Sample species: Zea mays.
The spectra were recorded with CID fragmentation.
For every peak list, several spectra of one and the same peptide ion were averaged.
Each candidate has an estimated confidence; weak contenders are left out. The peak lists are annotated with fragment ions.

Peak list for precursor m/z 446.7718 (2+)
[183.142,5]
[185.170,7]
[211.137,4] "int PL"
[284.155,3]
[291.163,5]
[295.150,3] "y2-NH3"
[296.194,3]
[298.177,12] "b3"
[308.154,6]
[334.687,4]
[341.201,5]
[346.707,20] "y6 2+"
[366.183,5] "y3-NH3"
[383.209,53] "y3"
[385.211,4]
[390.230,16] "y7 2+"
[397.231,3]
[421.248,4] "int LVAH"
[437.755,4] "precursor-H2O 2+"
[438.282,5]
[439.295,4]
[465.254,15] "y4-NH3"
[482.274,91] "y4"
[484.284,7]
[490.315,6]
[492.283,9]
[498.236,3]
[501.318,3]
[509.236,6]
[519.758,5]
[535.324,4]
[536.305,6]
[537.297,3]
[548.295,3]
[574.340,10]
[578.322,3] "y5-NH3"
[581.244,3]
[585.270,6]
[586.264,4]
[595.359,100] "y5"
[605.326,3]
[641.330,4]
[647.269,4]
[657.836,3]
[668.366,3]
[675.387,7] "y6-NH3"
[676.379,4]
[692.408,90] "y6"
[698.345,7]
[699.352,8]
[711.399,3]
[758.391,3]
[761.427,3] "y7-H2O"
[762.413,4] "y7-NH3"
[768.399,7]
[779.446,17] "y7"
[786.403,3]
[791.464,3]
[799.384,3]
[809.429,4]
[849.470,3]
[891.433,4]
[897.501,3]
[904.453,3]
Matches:
1) LSPLVAHR, 0.99
Modified residues: none | Chemical formula: C40H69N13O10 | Calculated monoisotopic mass: 891.5290 Da | Order not shown by the fragments: A6-R8